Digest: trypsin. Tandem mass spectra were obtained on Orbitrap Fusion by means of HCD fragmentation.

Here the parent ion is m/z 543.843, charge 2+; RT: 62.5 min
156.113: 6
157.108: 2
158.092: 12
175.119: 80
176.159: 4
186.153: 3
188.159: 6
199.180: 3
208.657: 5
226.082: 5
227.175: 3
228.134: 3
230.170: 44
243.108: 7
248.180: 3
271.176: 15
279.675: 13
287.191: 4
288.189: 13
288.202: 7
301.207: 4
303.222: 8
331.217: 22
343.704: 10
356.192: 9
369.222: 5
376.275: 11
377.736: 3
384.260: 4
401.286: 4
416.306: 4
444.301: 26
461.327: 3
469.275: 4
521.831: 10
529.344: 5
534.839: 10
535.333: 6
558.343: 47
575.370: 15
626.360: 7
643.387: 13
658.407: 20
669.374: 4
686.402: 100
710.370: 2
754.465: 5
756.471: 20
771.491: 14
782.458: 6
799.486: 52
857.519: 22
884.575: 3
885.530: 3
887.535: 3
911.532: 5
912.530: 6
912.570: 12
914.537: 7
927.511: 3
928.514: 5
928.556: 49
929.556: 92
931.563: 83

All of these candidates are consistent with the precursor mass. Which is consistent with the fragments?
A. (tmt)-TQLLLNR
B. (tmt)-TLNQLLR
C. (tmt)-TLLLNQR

The answer is B.

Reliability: very strong
Matched peaks:
157.108: y1-H2O
158.092: y1-NH3
175.119: y1
199.180: internal LL-CO
227.175: internal LL
228.134: internal LN
230.170: intact tag
243.108: internal NQ
271.176: y2-NH3
288.202: y2
303.222: a1
331.217: b1
356.192: internal LNQ
384.260: y3-NH3
401.286: y3
416.306: a2
444.301: b2
469.275: internal LNQL
529.344: y4
534.839: prec-H2O++
535.333: prec-NH3++
558.343: b3
626.360: y5-NH3
643.387: y5
658.407: a4
669.374: b4-NH3
686.402: b4
756.471: y6
771.491: a5
782.458: b5-NH3
799.486: b5
884.575: a6
912.570: b6